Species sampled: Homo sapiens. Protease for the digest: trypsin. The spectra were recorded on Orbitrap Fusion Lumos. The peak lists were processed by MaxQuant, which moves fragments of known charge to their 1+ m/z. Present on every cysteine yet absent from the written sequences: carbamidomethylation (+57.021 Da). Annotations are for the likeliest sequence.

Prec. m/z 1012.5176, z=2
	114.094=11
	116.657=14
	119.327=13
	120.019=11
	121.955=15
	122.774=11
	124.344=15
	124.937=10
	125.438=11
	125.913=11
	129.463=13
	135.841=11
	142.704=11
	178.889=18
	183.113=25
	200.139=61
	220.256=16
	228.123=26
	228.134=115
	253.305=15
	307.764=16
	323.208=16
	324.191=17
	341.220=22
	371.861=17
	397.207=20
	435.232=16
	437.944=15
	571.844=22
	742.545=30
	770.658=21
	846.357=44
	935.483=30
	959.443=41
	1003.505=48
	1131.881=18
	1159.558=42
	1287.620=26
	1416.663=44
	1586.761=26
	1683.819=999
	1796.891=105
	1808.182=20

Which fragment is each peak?
846.357  y7
959.443  y8 +L
1159.558  y10 +SL
1287.620  y11 +Q
1416.663  y12 +E
1586.761  y14 +GL
1796.891  y16 +IP
228.134  b2 +QV
341.220  b3 +I
323.208  b3-H2O
324.191  b3-NH3
935.483  b9-NH3
200.139  a2
1003.505  p-H2O(2+)
397.207  int. PGLE

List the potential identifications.
QVIPGLEQSLLDMCVGEK[Label:13C(6)15N(2)]
ID confidence: 0.99
Competing matches: none

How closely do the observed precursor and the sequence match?
Calculated m/z 1012.5178 implies an error of -0.1 ppm.

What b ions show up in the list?
b2 and b3.

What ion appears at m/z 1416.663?
The annotation at m/z 1416.663 is y12, which stands for the last 12 residues (EQSLLDMCVGEK), charge 1+.

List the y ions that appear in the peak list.
y7, y8, y10, y11, y12, y14 and y16.